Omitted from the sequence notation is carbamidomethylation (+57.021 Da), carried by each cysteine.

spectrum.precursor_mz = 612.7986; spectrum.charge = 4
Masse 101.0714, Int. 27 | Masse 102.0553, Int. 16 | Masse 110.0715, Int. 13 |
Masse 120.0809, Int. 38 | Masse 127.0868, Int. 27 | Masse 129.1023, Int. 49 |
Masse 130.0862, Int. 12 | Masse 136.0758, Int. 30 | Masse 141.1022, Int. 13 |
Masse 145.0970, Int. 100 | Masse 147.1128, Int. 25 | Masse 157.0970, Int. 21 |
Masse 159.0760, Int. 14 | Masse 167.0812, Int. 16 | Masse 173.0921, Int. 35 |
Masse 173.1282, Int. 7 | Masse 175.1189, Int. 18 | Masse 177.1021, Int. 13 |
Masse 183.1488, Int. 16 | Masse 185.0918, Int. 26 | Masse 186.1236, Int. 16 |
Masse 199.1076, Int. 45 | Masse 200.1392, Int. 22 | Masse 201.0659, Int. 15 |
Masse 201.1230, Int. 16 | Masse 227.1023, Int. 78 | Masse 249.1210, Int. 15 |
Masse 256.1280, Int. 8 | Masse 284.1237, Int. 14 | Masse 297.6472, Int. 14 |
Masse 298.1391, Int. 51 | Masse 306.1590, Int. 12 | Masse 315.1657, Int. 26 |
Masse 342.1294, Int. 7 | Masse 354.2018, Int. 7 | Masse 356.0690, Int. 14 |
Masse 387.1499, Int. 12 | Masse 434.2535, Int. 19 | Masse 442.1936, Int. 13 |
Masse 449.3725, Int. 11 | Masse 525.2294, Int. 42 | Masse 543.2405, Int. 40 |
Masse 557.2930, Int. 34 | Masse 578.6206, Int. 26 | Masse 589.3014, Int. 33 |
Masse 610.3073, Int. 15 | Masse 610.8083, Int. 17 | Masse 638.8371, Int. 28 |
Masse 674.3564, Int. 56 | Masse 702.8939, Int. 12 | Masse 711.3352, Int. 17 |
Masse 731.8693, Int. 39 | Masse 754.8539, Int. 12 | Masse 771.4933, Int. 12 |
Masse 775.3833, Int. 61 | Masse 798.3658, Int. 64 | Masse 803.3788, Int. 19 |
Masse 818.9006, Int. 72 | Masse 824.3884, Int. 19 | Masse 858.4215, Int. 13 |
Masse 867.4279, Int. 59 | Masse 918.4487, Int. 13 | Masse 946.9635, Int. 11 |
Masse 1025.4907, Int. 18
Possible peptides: {"TAPEASGTPSSDAVSRLEEEMRK": 0.99}
Calculated monoisotopic mass: 2447.1598 Da; Error: +2.2 ppm; Matched intensity: 48%; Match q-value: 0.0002; Organism: Equus caballus; Observed mass: 2447.165 Da; Stretches of unproven order: T1-A2, P3-E4, A5-T8, S15-E20, M21-R22
Explained peaks:
Masse 101.0714, Int. 27 none | Masse 102.0553, Int. 16 E immonium | Masse 110.0715, Int. 13 none |
Masse 120.0809, Int. 38 none | Masse 127.0868, Int. 27 none | Masse 129.1023, Int. 49 y1-H2O |
Masse 130.0862, Int. 12 y1-NH3 | Masse 136.0758, Int. 30 none | Masse 141.1022, Int. 13 none |
Masse 145.0970, Int. 100 a2 | Masse 147.1128, Int. 25 y1 | Masse 157.0970, Int. 21 none |
Masse 159.0760, Int. 14 none | Masse 167.0812, Int. 16 none | Masse 173.0921, Int. 35 b2 |
Masse 173.1282, Int. 7 none | Masse 175.1189, Int. 18 none | Masse 177.1021, Int. 13 none |
Masse 183.1488, Int. 16 none | Masse 185.0918, Int. 26 none | Masse 186.1236, Int. 16 none |
Masse 199.1076, Int. 45 none | Masse 200.1392, Int. 22 none | Masse 201.0659, Int. 15 none |
Masse 201.1230, Int. 16 none | Masse 227.1023, Int. 78 none | Masse 249.1210, Int. 15 none |
Masse 256.1280, Int. 8 internal GTP | Masse 284.1237, Int. 14 none | Masse 297.6472, Int. 14 none |
Masse 298.1391, Int. 51 internal APE | Masse 306.1590, Int. 12 none | Masse 315.1657, Int. 26 none |
Masse 342.1294, Int. 7 none | Masse 354.2018, Int. 7 none | Masse 356.0690, Int. 14 none |
Masse 387.1499, Int. 12 internal PSSD | Masse 434.2535, Int. 19 y3 | Masse 442.1936, Int. 13 internal PEASG |
Masse 449.3725, Int. 11 none | Masse 525.2294, Int. 42 none | Masse 543.2405, Int. 40 internal PEASGT |
Masse 557.2930, Int. 34 none | Masse 578.6206, Int. 26 y15^3 | Masse 589.3014, Int. 33 y9^2 |
Masse 610.3073, Int. 15 none | Masse 610.8083, Int. 17 none | Masse 638.8371, Int. 28 y10^2 |
Masse 674.3564, Int. 56 y11^2 | Masse 702.8939, Int. 12 none | Masse 711.3352, Int. 17 none |
Masse 731.8693, Int. 39 y12^2 | Masse 754.8539, Int. 12 none | Masse 771.4933, Int. 12 none |
Masse 775.3833, Int. 61 y13^2 | Masse 798.3658, Int. 64 none | Masse 803.3788, Int. 19 y6-H2O |
Masse 818.9006, Int. 72 y14^2 | Masse 824.3884, Int. 19 none | Masse 858.4215, Int. 13 y15-H2O^2 |
Masse 867.4279, Int. 59 y15^2 | Masse 918.4487, Int. 13 none | Masse 946.9635, Int. 11 none |
Masse 1025.4907, Int. 18 y19^2

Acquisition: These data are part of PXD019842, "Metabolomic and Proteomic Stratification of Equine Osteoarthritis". Sample origin: Equus caballus. Conditions of this sample: material: synovial fluid; extract: ProteoMiner depleted. Protein cleavage by trypsin. Analysis was carried out on Q Exactive.